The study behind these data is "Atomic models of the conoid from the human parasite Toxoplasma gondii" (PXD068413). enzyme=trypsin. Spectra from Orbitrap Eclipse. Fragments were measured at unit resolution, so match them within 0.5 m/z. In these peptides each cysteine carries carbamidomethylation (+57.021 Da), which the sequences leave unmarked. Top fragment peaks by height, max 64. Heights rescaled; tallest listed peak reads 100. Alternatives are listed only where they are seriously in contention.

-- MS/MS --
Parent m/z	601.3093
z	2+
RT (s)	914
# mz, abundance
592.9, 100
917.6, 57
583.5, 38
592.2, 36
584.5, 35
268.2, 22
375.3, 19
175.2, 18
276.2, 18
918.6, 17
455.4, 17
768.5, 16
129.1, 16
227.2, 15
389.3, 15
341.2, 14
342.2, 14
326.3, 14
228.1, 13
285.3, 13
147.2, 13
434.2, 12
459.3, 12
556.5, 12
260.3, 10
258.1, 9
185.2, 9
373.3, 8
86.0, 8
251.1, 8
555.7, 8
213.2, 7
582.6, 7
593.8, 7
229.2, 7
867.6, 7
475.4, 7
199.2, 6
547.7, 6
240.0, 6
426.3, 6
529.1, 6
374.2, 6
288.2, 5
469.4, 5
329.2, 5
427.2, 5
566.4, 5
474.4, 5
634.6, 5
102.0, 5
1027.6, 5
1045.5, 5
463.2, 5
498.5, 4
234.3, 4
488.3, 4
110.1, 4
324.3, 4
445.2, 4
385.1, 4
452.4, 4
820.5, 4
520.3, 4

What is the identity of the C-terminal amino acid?
Arginine, written R.

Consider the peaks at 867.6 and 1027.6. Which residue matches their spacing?
Observed difference: 160.0. Matching residue: cysteine (C) with carbamidomethylation. Residue mass: 160.0.

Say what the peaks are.
  175.2 y1 +R
  434.2 y3 +VC
  634.6 y5 +AE
  820.5 y7 +SV
  917.6 y8 +P
  459.3 y8(2+)
  285.3 b2 +QR
  469.4 b4 +PS
  768.5 b7 +VAE
  867.6 b8 +V
  1027.6 b9 +C
  268.2 b2-NH3
  452.4 b4-NH3
  592.2 prec-H2O(2+)
  918.6 y8 iso1

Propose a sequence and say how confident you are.
QRPSVAEVCR
How sure: confident, 99%

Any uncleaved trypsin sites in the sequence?
It has none.

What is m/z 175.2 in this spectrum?
Identity of m/z 175.2: y1 - the last residue (R), charge 1+.

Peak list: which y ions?
y1, y3, y5, y7 and y8.